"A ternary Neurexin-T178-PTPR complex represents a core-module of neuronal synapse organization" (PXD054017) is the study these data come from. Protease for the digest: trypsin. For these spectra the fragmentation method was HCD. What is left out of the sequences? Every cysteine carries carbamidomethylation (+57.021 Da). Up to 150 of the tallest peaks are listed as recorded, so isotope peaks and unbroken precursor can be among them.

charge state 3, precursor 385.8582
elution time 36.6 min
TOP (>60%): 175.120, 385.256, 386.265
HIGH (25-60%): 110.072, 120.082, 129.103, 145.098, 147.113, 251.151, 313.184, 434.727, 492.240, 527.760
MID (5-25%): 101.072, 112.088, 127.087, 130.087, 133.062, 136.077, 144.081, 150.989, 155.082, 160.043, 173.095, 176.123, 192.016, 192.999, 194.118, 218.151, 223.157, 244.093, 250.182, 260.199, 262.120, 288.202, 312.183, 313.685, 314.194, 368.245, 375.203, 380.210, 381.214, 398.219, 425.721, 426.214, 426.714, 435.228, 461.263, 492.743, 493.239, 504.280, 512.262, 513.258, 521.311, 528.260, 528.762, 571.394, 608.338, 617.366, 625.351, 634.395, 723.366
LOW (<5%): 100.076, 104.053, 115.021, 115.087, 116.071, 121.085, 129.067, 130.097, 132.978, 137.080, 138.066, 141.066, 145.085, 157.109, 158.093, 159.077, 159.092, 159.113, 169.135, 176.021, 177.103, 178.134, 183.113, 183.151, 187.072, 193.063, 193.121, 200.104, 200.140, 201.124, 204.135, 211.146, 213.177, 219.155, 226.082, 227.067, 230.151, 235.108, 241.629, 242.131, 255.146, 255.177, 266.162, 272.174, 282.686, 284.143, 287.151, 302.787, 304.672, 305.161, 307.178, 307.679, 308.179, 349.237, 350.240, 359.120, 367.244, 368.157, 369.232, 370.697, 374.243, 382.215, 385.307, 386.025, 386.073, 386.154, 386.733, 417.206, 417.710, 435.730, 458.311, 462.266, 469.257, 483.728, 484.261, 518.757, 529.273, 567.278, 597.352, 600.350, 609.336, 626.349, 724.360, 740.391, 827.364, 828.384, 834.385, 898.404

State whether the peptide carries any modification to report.
No, none.

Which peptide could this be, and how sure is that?
1. TADQDFFRR: high, 99%

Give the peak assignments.
101.072 Imm-Q, 112.088 Imm-R-NH3, 120.082 Imm-F, 121.085 Imm-F isotope, 145.098 a2, 155.082 b2-H2O, 157.109 y1-H2O, 158.093 y1-NH3, 159.077 int. AD-CO, 173.095 b2, 175.120 y1, 176.123 y1 isotope, 187.072 int. AD, 244.093 int. DQ, 304.672 y4-NH3²⁺, 313.184 y4²⁺, 313.685 y4²⁺ isotope, 314.194 y2-NH3, 359.120 int. DQD, 370.697 y5²⁺, 425.721 y6-H2O²⁺, 426.214 y6-NH3²⁺, 426.714 y6-NH3²⁺ isotope, 434.727 y6²⁺, 435.228 y6²⁺ isotope, 435.730 y6²⁺ 2nd isotope, 461.263 y3-NH3, 462.266 y3-NH3 isotope, 483.728 y7-NH3²⁺, 492.240 y7²⁺, 492.743 y7²⁺ isotope, 518.757 y8-H2O²⁺, 527.760 y8²⁺, 528.260 y8²⁺ isotope, 528.762 y8²⁺ 2nd isotope, 608.338 y4-NH3, 609.336 y4-NH3 isotope, 723.366 y5-NH3, 740.391 y5